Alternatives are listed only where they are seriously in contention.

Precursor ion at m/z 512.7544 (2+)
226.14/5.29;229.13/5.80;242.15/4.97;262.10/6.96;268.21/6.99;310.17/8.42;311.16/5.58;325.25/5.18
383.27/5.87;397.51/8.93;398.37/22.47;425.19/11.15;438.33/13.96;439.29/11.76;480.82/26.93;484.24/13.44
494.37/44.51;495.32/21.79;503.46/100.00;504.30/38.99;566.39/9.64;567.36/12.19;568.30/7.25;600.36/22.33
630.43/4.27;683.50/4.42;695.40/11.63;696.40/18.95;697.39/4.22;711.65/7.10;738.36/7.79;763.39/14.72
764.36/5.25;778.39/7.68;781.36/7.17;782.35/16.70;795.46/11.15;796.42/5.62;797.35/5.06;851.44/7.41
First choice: M(ox)NYFQVAK(+8)
Probability correct: 99%
Explained intensity: 35%
Cleavages seen: 4 of 7
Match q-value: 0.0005
Taxon: Homo sapiens
Precursor neutral mass: 1023.494 Da
Peak labels: 226.14 [y(2)]; 325.25 [y(3)]; 600.36 [y(5)]; 763.39 [y(6)]; 262.10 [b(2)]; 425.19 [b(3)]; 781.36 [b(6)-H2O]; 782.35 [b(6)-NH3]; 503.46 [parent-H2O 2+]; 764.36 [y(6) 13C]

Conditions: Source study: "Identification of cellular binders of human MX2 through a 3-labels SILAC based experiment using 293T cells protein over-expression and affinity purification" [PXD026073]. The biological material was derived from Homo sapiens. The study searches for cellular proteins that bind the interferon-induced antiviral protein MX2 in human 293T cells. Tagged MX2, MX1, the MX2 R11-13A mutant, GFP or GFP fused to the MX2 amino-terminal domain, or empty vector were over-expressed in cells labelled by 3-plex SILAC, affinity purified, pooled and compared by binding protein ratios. The sample: strain: 293T; material: cell lysate; extract: streptavidin affinity purification. Proteolysis was carried out with trypsin. Instrument used: LTQ Orbitrap Velos. Fragment tolerance: 0.5 m/z.